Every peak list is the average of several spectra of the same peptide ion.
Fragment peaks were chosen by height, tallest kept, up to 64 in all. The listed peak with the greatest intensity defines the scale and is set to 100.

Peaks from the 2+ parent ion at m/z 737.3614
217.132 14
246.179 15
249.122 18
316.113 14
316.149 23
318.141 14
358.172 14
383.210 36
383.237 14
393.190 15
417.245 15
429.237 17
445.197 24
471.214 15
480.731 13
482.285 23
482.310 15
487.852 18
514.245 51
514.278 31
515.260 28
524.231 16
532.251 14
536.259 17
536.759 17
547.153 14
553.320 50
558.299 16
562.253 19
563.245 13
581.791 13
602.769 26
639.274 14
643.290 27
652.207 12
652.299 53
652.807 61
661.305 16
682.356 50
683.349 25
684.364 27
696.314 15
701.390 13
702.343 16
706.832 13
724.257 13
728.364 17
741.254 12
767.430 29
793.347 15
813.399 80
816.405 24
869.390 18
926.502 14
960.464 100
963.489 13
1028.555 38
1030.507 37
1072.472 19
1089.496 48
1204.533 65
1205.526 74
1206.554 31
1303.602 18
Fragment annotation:
m/z 383.210: y(3) +HAR
m/z 482.285: y(4) +V
m/z 553.320: y(5) +A
m/z 682.356: y(6) +E
m/z 813.399: y(7) +M
m/z 960.464: y(8) +F
m/z 480.731: y(8)++
m/z 1089.496: y(9) +E
m/z 1204.533: y(10) +D
m/z 602.769: y(10)++
m/z 1303.602: y(11) +V
m/z 652.299: y(11)++
m/z 514.245: b(5)
m/z 661.305: b(6) +F
m/z 1072.472: y(9)-NH3
m/z 536.259: y(9)-H2O++
m/z 643.290: b(6)-H2O
m/z 728.364: precursor-H2O++
m/z 536.759: y(9)-H2O++ 13C
m/z 652.807: y(11)++ 13C
m/z 683.349: y(6) 13C
m/z 1205.526: y(10) 13C
Top candidate: AVVDEFMEAVHAR [99%]
Monoisotopic mass: 1472.7082 Da
Backbone bonds with an ion: 9 of 12
Order taken from the database: A1-V2, H11-R13

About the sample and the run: Origin (species): Zea mays. MS2 fragmentation method: CID.